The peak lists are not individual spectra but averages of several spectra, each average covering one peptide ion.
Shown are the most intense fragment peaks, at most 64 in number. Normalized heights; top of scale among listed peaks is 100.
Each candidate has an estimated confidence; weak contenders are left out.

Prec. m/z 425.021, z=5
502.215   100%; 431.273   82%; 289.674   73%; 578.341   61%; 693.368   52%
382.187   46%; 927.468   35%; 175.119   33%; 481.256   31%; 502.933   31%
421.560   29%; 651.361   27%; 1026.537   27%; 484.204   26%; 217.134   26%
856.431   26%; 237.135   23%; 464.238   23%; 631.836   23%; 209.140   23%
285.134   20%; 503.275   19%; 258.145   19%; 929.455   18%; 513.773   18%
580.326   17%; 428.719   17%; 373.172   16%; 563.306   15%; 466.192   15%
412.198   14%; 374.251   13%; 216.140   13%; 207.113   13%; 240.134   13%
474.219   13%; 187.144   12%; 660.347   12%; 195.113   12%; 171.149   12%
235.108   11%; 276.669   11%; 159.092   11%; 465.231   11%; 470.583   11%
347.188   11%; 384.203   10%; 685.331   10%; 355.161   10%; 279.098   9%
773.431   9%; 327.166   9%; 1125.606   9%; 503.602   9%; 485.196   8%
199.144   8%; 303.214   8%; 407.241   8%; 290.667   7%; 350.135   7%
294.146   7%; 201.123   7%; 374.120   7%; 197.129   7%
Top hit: KEDELPFHVVAYDFGAKR
Estimated confidence: 0.99
Modifications: none
Molecular formula: C98H145N25O28
Calculated monoisotopic mass: 2120.0691 Da
Bonds covered: 16 of 17
Protein match: Carbamoyl phosphate synthase small chain (carA, P0A6F1)
Location: 186-203
Organism: Escherichia coli
Stretches of unproven order: K1-E2
Explained peaks: 171.149 is internal VV-CO, 175.119 is y1, 199.144 is internal VV, 207.113 is internal AY-CO, 209.140 is internal HV-CO, 216.140 is y4++, 235.108 is internal AY, 237.135 is internal HV, 240.134 is b2-H2O, 258.145 is b2, 279.098 is internal YD, 285.134 is internal FH, 289.674 is y5++, 303.214 is y2, 347.188 is y6++, 350.135 is internal AYD, 355.161 is b3-H2O, 373.172 is b3, 374.120 is internal EDE, 374.251 is y3, 382.187 is internal PFH, 384.203 is internal FHV, 407.241 is internal HVVA, 421.560 is y11+++, 428.719 is y7++, 431.273 is y4, 464.238 is y8++, 470.583 is y12+++, 474.219 is a4, 481.256 is internal PFHV, 484.204 is b4-H2O, 502.215 is b4, 502.933 is y13+++, 503.275 is y13+++ M+1, 503.602 is y13+++ M+2, 513.773 is y9++, 563.306 is y10++, 578.341 is y5, 580.326 is internal PFHVV, 631.836 is y11++, 651.361 is internal PFHVVA, 693.368 is y6, 856.431 is y7, 927.468 is y8, 1026.537 is y9, 1125.606 is y10

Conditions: Taxonomy: Escherichia coli. Acquired with HCD fragmentation.